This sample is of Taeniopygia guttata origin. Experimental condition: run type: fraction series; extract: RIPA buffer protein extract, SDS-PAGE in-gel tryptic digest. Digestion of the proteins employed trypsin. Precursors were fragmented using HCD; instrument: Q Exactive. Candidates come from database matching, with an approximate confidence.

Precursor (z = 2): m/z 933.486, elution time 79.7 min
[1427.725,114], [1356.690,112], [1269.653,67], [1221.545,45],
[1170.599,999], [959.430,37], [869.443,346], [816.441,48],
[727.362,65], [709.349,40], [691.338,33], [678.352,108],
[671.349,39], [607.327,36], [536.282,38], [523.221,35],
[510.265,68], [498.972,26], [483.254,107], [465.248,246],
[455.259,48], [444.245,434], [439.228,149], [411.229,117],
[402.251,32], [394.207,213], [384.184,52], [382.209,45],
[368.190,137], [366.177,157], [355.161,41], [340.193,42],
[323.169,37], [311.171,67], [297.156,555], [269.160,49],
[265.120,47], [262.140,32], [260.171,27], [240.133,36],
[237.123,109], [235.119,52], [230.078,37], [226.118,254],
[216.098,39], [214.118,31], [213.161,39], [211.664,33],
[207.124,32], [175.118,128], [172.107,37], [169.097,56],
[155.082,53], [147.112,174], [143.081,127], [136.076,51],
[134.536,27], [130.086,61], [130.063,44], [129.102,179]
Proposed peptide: AAAPGAASVPATDAASLPAEK
Probability: 0.99
Calculated mass: 1864.9531 Da | Explained intensity: 61% | Backbone bonds with an ion: 10 of 20 | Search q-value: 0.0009 | Organism: Taeniopygia guttata | Measured neutral mass: 1864.957 Da | Order taken from the database: P10-L17, P18-E20
Fragment ions: y12 1170.599 | int(AAPG) 297.156 | y4 444.245 | int(APG) 226.118 | y1-H2O 129.102 | y1 147.112 | b6 439.228 | b5 368.190 | b2 143.081 | y15 1427.725 | y14 1356.690 | b9-H2O 678.352 | int(PGAASV) 483.254 | b7 510.265 | y13 1269.653 | b4 311.171 | y1-NH3 130.086 | int(AP) 169.097 | int(PG) 155.082 | int(PGAAS) 384.184 | int(AAP) 240.133 | b3 214.118